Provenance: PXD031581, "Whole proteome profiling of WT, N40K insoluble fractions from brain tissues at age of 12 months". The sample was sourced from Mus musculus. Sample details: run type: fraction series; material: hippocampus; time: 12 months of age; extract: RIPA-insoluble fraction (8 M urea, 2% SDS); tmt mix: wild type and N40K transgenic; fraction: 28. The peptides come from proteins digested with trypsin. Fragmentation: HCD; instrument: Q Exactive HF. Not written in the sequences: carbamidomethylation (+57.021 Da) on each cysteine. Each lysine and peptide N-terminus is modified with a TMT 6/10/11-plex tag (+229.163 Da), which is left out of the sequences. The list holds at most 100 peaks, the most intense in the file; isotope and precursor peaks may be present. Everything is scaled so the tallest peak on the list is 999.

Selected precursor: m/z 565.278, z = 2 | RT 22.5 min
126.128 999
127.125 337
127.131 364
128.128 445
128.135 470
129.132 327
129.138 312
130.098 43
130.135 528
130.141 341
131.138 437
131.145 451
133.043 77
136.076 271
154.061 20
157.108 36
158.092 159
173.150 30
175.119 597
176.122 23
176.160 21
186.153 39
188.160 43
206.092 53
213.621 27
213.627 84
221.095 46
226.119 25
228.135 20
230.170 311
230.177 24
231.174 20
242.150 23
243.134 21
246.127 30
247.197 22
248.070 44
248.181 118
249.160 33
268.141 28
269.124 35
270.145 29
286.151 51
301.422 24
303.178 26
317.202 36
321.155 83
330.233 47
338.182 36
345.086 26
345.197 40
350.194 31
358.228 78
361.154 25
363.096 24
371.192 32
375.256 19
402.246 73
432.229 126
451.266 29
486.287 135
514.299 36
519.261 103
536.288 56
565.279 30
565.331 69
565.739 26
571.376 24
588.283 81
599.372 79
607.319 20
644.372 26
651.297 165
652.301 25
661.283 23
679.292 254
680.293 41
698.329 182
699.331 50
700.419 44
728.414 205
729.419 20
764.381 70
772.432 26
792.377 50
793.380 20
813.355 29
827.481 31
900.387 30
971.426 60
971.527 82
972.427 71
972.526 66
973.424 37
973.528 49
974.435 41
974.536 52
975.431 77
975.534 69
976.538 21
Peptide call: SDSCLYR
How sure: 99%
Other possibilities: none
Mods: only the fixed ones
Intensity explained: 74%
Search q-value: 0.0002
Precursor neutral mass: 1128.541 Da
Order taken from the database: none
Peak assignments: 126.128 -> reporter ion | 175.119 -> y1+ | 130.135 -> reporter ion | 128.135 -> reporter ion | 131.145 -> reporter ion | 128.128 -> reporter ion | 131.138 -> reporter ion | 127.131 -> reporter ion | 130.141 -> reporter ion | 127.125 -> reporter ion | 129.132 -> reporter ion | 129.138 -> reporter ion | 230.170 -> whole tag | 136.076 -> immonium Y | 679.292 -> b4+ | 698.329 -> y5+ | 651.297 -> a4+ | 158.092 -> y1-NH3+ | 432.229 -> b2+ | 519.261 -> b3+ | 321.155 -> y2-NH3+ | 133.043 -> immonium C(cam) | 764.381 -> a5+ | 699.331 -> y5+ iso1 | 792.377 -> b5+ | 680.293 -> b4+ iso1 | 317.202 -> b1+ | 338.182 -> y2+ | 157.108 -> y1-H2O+ | 565.279 -> prec++ | 813.355 -> y6+ | 451.266 -> y3+ | 345.086 -> int. DSC-H2O | 361.154 -> int. SCL | 652.301 -> a4+ iso1 | 363.096 -> int. DSC | 176.122 -> y1+ iso1 | 661.283 -> b4-H2O+ | 793.380 -> b5+ iso1 | 231.174 -> whole tag iso1
Probably co-isolated: QQLEVQR, 2+, precursor 565.33. Ions: 303.178 -> y2+ | 402.246 -> y3+ | 486.287 -> b2+ | 599.372 -> b3+ | 644.372 -> y5+ | 728.414 -> b4+ | 772.432 -> y6+ | 827.481 -> b5+